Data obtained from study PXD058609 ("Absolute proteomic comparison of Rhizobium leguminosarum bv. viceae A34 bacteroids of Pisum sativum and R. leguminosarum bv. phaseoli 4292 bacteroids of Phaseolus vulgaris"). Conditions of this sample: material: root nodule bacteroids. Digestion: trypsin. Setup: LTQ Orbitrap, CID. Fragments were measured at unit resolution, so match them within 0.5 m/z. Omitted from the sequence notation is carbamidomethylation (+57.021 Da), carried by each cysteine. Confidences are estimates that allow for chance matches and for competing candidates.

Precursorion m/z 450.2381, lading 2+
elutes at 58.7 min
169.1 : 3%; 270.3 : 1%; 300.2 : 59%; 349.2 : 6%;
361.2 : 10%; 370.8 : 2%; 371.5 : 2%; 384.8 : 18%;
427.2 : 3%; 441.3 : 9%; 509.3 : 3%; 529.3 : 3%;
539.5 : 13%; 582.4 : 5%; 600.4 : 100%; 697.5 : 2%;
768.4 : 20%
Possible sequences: {"TCVPAAPAI": 0.99}
Matched intensity: 84%
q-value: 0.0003
Residues the ladder does not order: T1-V3, P4-A5, P7-A8
Marked peaks:
300.2	y3
361.2	b3
441.3	precursor-18^2
529.3	b5
539.5	y6
582.4	b6-18
600.4	b6
768.4	b8